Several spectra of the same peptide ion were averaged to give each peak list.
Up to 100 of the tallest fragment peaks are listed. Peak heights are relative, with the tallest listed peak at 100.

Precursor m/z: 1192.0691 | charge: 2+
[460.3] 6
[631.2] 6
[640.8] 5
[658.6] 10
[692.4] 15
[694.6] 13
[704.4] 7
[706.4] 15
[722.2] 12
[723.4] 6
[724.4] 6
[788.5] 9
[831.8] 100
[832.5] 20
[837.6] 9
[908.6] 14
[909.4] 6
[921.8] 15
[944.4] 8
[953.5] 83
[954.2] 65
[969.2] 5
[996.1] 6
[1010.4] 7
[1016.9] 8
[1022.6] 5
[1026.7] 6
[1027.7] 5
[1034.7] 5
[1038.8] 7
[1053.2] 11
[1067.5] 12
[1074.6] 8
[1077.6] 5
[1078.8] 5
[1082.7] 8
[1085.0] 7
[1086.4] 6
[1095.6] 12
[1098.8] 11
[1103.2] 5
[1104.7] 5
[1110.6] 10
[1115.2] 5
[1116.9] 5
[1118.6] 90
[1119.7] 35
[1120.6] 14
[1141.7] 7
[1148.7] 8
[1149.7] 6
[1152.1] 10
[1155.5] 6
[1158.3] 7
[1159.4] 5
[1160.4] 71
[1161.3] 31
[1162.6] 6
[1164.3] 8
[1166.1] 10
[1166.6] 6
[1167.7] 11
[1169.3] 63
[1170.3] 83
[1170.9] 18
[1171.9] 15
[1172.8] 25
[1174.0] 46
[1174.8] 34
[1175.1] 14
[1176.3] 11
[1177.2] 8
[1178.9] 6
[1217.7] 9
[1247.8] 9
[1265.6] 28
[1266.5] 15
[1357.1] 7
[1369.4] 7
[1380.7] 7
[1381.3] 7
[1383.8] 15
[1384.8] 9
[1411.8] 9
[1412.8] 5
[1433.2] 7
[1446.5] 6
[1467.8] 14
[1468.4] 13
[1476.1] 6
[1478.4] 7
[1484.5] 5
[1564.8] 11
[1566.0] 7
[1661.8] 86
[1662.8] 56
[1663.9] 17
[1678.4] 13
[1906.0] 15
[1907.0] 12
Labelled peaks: 706.4 is y6 | 837.6 is y7 | 908.6 is y8 | 1118.6 is y10 | 1217.7 is y11 | 1380.7 is y12 | 1467.8 is y13 | 1564.8 is y14 | 1661.8 is y15 | 831.8 is y15 2+ | 1906.0 is y17 | 953.5 is y17 2+ | 1038.8 is y19 2+ | 1110.6 is y21 2+ | 1166.6 is b11 | 1265.6 is b12 | 460.3 is b5-H2O | 704.4 is b7-H2O | 909.4 is y8 iso1 | 1119.7 is y10 iso1 | 1266.5 is b12 iso1 | 1566.0 is y14 iso1 | 1662.8 is y15 iso1 | 1907.0 is y17 iso1
Assignment: YSGGLPM[+15.9949]PPSYVPIAMSELSDR
Estimated confidence: high, 99%
Formula: C105H163N25O34S2
Bond coverage: 12 of 21
Order taken from the database: S2-G3, G4-L5, P6-M7, P13-I14, S17-R22

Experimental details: Taxonomy: Rattus norvegicus. Peptide fragmentation: CID. The fragment scans are low resolution (about ±0.5 m/z).